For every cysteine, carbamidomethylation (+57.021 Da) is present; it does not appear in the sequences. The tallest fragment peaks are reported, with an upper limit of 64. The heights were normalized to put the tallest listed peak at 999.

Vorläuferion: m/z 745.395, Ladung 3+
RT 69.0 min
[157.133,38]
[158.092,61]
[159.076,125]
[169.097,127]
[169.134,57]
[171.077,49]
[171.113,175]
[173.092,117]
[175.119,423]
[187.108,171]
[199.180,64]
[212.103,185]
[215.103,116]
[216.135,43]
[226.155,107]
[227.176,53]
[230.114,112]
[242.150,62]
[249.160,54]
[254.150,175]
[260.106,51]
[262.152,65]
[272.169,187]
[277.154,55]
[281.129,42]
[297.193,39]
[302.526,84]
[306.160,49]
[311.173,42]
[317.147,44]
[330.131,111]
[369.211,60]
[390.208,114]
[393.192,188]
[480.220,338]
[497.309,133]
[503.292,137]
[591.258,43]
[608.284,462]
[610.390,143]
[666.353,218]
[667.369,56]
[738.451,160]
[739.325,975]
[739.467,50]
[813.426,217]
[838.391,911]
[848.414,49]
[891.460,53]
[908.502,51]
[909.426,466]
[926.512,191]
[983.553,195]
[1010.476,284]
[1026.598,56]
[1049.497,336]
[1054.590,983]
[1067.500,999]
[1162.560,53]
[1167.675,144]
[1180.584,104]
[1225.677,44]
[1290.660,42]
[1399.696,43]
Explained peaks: 158.092 (y1-NH3), 159.076 (internal TG), 171.113 (internal GI), 173.092 (internal TA), 175.119 (y1), 199.180 (internal II-CO), 212.103 (internal TGA-H2O), 226.155 (b2), 227.176 (internal II), 230.114 (internal TGA), 242.150 (internal IGA), 249.160 (b5(2+)), 260.106 (internal MQ), 306.160 (y2), 317.147 (internal GAST), 369.211 (internal PTGI), 393.192 (y3), 480.220 (y4), 497.309 (b5), 591.258 (y5-NH3), 608.284 (y5), 610.390 (b6), 738.451 (b8), 739.325 (y6), 838.391 (y7), 909.426 (y8), 983.553 (b11), 1010.476 (y9), 1026.598 (a12), 1049.497 (y10-H2O), 1054.590 (b12), 1067.500 (y10), 1167.675 (b13), 1180.584 (y11)
Peptide call: KPTGIIGASTGAIGTAVMQSSMR (near certain)
Mods: none; Formula: C93H164N28O31S2; Calculated monoisotopic mass: 2233.1559 Da; Explained intensity: 76%; Bonds covered: 16 of 22; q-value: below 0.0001

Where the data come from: The analysed material came from Microbacterium sp. Recorded for this sample: strain: HG3. Cleaved with trypsin. Which instrument? Q Exactive HF.